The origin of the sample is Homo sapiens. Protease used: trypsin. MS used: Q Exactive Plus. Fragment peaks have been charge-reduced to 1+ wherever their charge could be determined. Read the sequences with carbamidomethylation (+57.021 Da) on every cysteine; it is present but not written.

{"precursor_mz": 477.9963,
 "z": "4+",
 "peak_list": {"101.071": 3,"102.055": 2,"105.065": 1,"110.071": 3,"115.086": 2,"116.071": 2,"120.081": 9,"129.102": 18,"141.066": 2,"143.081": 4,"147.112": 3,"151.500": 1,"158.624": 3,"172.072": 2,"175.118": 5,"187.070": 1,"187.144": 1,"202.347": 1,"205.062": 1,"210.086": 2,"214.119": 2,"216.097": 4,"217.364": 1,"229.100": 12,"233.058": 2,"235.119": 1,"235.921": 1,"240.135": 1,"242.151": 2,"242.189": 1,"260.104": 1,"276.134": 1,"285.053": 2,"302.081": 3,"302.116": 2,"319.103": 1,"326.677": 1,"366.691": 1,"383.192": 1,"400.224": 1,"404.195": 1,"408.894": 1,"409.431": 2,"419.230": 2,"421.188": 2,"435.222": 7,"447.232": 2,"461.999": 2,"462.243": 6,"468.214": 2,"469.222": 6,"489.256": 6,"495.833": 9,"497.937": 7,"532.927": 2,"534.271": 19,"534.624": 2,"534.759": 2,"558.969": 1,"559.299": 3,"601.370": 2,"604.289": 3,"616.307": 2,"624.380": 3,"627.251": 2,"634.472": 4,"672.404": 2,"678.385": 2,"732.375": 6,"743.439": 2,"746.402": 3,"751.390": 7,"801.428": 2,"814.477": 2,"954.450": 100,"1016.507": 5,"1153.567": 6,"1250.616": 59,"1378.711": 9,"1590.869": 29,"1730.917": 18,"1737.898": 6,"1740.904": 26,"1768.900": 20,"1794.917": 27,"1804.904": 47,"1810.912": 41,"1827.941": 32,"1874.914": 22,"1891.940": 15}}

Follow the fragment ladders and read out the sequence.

The neutral mass is 1907.956 Da for the 4+ precursor at m/z 477.9963.

y-ion ladder, read starting at the C-terminus, from H2O plus a proton (19.018):
y1 175.118: +156.100 = R
y3 489.256: +314.138 = possibly Q + W (order not shown)
y4 604.289: +115.033 = D
y5 732.375: +128.086 = K
y7 1016.507: +284.132 = possibly F + H (order not shown)
y8 1153.567: +137.060 = H
y9 1250.616: +97.049 = P
y10 1378.711: +128.095 = K
y12 1590.869: +212.158 = possibly L/I + V (order not shown)
y13 1737.898: +147.029 = M(+15.99)
y14 1794.917: +57.019 = G
Spacing between the final y ion and MH+: 114.05 = N

b series, reading in from the N-terminus, initial value a proton (1.007):
b2 172.072: +171.065 = possibly G + N (order not shown)
b3 319.103: +147.031 = M(+15.99)

Partial sequence: NGM(+15.99){212.158}KPH{284.132}KD{314.138}R.

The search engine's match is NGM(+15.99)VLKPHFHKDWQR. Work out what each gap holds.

Gap 212.158 -> VL (212.152)
Gap 284.132 -> FH (284.127)
Gap 314.138 -> WQ (314.138)
The whole peptide comes to 1907.958 Da, against 1907.956 measured.

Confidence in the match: 99%
Assigned peaks: 175.118 (y1), 489.256 (y3), 604.289 (y4), 732.375 (y5), 366.691 (y5^2+), 435.222 (y6^2+), 1016.507 (y7), 1153.567 (y8), 1250.616 (y9), 1378.711 (y10), 746.402 (y11^2+), 497.937 (y11^3+), 1590.869 (y12), 1737.898 (y13), 1794.917 (y14), 172.072 (b2), 319.103 (b3), 447.232 (b8^2+), 1730.917 (y14-CH4SO), 302.081 (b3-NH3), 461.999 (parent-CH4SO^4+), 101.071 (imm(Q)), 110.071 (imm(H)), 120.081 (imm(F))